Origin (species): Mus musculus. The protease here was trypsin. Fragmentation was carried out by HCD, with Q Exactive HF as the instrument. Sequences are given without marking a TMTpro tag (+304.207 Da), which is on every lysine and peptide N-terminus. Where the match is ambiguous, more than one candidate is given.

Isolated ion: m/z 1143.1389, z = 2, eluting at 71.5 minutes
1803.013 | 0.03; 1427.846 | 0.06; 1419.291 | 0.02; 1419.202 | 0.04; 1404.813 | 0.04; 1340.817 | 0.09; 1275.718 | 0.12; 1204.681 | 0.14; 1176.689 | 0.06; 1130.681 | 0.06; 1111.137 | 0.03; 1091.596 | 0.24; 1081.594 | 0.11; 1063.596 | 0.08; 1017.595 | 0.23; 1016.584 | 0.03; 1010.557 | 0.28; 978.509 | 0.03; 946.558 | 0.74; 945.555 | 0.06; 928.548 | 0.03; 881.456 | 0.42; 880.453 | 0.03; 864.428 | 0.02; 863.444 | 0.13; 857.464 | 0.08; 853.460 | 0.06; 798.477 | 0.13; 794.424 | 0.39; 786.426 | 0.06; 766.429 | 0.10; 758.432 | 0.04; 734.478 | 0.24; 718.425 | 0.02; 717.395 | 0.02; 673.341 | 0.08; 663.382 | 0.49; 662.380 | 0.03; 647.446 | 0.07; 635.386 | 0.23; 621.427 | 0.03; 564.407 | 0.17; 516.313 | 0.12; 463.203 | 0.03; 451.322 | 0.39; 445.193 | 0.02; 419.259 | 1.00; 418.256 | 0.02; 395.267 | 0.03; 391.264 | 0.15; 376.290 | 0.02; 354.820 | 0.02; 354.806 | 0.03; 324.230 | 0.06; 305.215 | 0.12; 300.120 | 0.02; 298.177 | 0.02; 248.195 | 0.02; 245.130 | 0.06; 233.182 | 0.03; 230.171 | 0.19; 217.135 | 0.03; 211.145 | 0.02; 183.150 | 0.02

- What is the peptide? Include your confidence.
  NPFMSPLLAPDSM[Oxidation]LK
Conf.: confident, 99%
Next best: none

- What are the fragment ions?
  183.150 -> int. PL-CO; 211.145 -> int. PL; 217.135 -> int. PF-CO; 245.130 -> int. PF; 298.177 -> int. SPL; 300.120 -> int. PDS; 305.215 -> intact tag; 324.230 -> int. PLL; 391.264 -> a1+; 395.267 -> int. PLLA; 419.259 -> b1+; 451.322 -> y1+; 463.203 -> int. PFMS; 516.313 -> b2+; 564.407 -> y2+; 635.386 -> a3+; 647.446 -> y3-CH4SO+; 663.382 -> b3+; 673.341 -> int. PFMSPL; 734.478 -> y4-CH4SO+; 766.429 -> a4+; 794.424 -> b4+; 798.477 -> y4+; 853.460 -> a5+; 863.444 -> b5-H2O+; 864.428 -> b5-NH3+; 881.456 -> b5+; 946.558 -> y6-CH4SO+; 978.509 -> b6+; 1010.557 -> y6+; 1017.595 -> y7-CH4SO+; 1063.596 -> a7+; 1081.594 -> y7+; 1091.596 -> b7+; 1111.137 -> precursor-CH4SO++; 1130.681 -> y8-CH4SO+; 1176.689 -> a8+; 1204.681 -> b8+; 1275.718 -> b9+; 1340.817 -> y10-CH4SO+; 1404.813 -> y10+; 1427.846 -> y11-CH4SO+; 1803.013 -> y14-CH4SO+

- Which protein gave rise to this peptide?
  Hormone-sensitive lipase (Lipe, P54310), residues 667 to 681.

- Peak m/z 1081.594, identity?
  The peak at m/z 1081.594 is y7+: the last 7 residues (APDSMLK), charge 1+.